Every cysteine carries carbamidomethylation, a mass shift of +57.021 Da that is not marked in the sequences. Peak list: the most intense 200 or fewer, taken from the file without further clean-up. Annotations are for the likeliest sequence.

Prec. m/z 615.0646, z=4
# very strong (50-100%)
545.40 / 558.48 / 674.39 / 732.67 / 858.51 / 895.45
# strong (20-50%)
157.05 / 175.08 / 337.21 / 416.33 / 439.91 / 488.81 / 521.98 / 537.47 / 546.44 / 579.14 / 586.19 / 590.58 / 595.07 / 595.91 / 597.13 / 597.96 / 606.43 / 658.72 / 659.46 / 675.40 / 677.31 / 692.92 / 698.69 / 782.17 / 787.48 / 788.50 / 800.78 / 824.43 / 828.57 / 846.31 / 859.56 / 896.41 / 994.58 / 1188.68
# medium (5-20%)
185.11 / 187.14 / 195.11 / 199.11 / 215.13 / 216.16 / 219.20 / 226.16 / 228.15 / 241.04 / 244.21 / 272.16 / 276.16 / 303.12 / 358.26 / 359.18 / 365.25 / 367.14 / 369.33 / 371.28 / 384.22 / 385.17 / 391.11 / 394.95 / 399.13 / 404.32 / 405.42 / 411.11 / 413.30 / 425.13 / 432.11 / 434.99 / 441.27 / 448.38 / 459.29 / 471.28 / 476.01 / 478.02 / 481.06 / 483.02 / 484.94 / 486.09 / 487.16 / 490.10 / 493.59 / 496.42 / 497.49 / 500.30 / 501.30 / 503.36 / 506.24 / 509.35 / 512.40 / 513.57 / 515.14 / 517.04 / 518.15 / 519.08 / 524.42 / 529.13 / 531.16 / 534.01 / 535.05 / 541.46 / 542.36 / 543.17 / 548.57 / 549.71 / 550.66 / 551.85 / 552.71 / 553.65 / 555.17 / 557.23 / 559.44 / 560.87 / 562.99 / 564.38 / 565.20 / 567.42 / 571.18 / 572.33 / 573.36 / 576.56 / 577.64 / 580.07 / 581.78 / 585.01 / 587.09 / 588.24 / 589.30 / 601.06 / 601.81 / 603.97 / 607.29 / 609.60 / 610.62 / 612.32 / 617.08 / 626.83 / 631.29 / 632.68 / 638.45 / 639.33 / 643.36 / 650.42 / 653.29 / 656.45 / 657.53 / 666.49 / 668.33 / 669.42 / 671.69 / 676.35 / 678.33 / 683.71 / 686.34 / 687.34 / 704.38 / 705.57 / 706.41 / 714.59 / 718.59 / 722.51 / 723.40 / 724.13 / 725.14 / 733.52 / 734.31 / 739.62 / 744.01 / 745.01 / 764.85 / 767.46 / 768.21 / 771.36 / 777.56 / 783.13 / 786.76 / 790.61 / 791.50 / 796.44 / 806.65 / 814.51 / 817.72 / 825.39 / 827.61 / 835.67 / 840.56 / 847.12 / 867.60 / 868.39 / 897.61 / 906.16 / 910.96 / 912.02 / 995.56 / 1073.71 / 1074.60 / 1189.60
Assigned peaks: 175.08 is y1 +R; 416.33 is y3 +LQ; 545.40 is y4 +E; 674.39 is y5 +E; 787.48 is y6 +L; 858.51 is y7 +A; 1073.71 is y9 +SK; 537.47 is y9^2; 1188.68 is y10 +D; 595.07 is y10^2; 732.67 is y12^2 +FK; 782.17 is y13^2 +V; 817.72 is y14^2 +A; 698.69 is y19^3; 228.15 is b3 +VGA; 365.25 is b4 +H; 509.35 is b6 +GS; 767.46 is b8 +EE; 824.43 is b9 +G; 895.45 is b10 +A; 994.58 is b11 +V; 488.81 is y12^3 or b11-H2O^2; 675.40 is y5+i; 788.50 is y6+i; 825.39 is b9+i; 859.56 is y7+i; 896.41 is b10+i; 995.56 is b11+i; 1074.60 is y9+i; 1189.60 is y10+i
Assignment: VGAHGSEEGAVFKDSKALEELQR 0.99
Modifications: none
Monoisotopic mass: 2456.2296 Da
Intensity explained: 28%
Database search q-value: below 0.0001
Protein's organism: Mus musculus
Measured neutral mass: 2456.229 Da
Stretches of unproven order: V1-A3, G5-S6, F12-K13, S15-K16, L21-Q22

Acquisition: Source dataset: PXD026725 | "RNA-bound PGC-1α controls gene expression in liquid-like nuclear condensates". The sample under study is from Mus musculus. The study asks how the C-terminal domain of the transcriptional coactivator PGC-1α binds RNA and assembles protein complexes in muscle cells. Recombinant His-tagged PGC-1α CTD was used to pull down interacting proteins from C2C12 myotube nuclear extracts, with or without RNase treatment, against no-bait controls; TMT proteomics was also performed. Peptides were produced with trypsin as the protease. The fragment scans are low resolution (about ±0.5 m/z).